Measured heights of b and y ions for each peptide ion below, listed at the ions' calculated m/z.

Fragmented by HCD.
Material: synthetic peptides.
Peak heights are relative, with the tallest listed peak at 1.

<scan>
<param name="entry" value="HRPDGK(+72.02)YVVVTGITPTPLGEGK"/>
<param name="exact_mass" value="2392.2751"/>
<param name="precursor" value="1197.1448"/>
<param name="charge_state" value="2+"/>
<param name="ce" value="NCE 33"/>
<mz>147.113 204.134 294.167 333.177 390.198 503.282 506.247 600.335 691.365 701.383 747.907 763.385 798.431 798.436 897.481 899.483 926.448 1025.516 1069.589 1095.581 1124.585 1170.636 1223.653 1269.705 1324.701 1368.773 1381.722 1494.806 1595.854 1793.954</mz>
<intensity>0.05 0.13 0.23 0.04 0.39 0.06 0.51 1.00 0.10 0.06 0.04 0.03 0.51 0.51 0.04 0.28 0.07 0.11 0.09 0.03 0.23 0.09 0.15 0.05 0.06 0.03 0.09 0.16 0.14 0.08</intensity>
<ann>"y(1)" "y(2)" "b(2)" "y(3)" "y(4)" "y(5)" "b(4)" "y(6)" "b(12)++" "y(7)" "b(13)++" "b(6)" "b(14)++" "y(8)" "b(16)++" "y(9)" "b(7)" "b(8)" "y(11)" "b(20)++" "b(9)" "y(12)" "b(10)" "y(13)" "b(11)" "y(14)" "b(12)" "b(13)" "b(14)" "b(16)"</ann>
</scan>

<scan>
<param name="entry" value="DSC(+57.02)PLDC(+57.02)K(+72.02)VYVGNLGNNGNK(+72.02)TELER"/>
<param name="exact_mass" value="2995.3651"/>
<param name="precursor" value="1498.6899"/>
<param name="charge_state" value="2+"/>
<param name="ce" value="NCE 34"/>
<mz>175.119 304.162 417.246 546.288 647.336 847.452 961.495 1018.516 1132.559 1246.602 1303.624 1416.708 1530.751 1587.772 1686.841 1849.904 1948.972</mz>
<intensity>0.40 0.15 0.21 0.17 0.19 0.15 0.08 0.20 0.19 0.10 0.54 0.25 0.18 1.00 0.24 0.44 0.08</intensity>
<ann>"y(1)" "y(2)" "y(3)" "y(4)" "y(5)" "y(6)" "y(7)" "y(8)" "y(9)" "y(10)" "y(11)" "y(12)" "y(13)" "y(14)" "y(15)" "y(16)" "y(17)"</ann>
</scan>

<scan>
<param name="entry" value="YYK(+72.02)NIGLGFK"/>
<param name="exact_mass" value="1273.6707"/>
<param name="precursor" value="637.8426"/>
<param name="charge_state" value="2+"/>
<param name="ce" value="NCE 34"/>
<mz>147.113 294.181 327.134 351.203 464.287 474.779 521.308 527.250 556.311 634.392 641.293 748.435 754.377 811.398 948.551 1111.615</mz>
<intensity>0.18 0.13 0.09 0.35 0.16 0.04 0.66 0.18 0.10 0.31 0.04 0.79 0.02 0.02 1.00 0.29</intensity>
<ann>"y(1)" "y(2)" "b(2)" "y(3)" "y(4)" "y(8)++" "y(5)" "b(3)" "y(9)++" "y(6)" "b(4)" "y(7)" "b(5)" "b(6)" "y(8)" "y(9)"</ann>
</scan>